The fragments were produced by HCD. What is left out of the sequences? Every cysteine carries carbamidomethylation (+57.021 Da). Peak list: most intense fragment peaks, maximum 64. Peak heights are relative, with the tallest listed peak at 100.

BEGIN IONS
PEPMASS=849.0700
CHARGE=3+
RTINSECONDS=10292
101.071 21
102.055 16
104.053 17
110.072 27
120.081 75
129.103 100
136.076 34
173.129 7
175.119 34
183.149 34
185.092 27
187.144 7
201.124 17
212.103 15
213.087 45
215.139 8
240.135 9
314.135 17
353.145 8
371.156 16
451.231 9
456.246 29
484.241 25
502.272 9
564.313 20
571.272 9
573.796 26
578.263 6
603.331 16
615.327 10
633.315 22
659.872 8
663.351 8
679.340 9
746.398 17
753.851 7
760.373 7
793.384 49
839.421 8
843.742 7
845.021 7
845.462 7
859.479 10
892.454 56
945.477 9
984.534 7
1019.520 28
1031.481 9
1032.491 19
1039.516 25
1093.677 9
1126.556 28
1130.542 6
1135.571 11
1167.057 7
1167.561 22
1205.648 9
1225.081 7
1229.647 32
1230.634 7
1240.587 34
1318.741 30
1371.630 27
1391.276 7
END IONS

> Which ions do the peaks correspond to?
175.119 → y1
451.231 → y3
564.313 → y4
679.340 → y5
793.384 → y6
892.454 → y7
1039.516 → y8
1126.556 → y9
1240.587 → y10
1371.630 → y11
1031.481 → y18++
1167.057 → y21++
213.087 → b2
314.135 → b3
371.156 → b4
484.241 → b5
571.272 → b6
753.851 → b15++
353.145 → b4-H2O
839.421 → b9-H2O
185.092 → a2
456.246 → a5
173.129 → internal-IS-CO
201.124 → internal-IS
102.055 → E immonium
104.053 → M immonium
120.081 → F immonium

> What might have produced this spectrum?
{"PDTGISSKAM[Oxidation]GIMNSFVNDIFER": "90%", "PDTGISSKAMGIM[Oxidation]NSFVNDIFER": "5%"}
Localization is not certain.

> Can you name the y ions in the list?
y1, y3, y4, y5, y6, y7, y8, y9, y10, y11, y18 and y21.

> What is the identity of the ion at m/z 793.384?
m/z 793.384 is y6: the last 6 residues (NDIFER), charge 1+.

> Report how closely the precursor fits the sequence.
Error -4.2 ppm vs. calculated m/z 849.0736.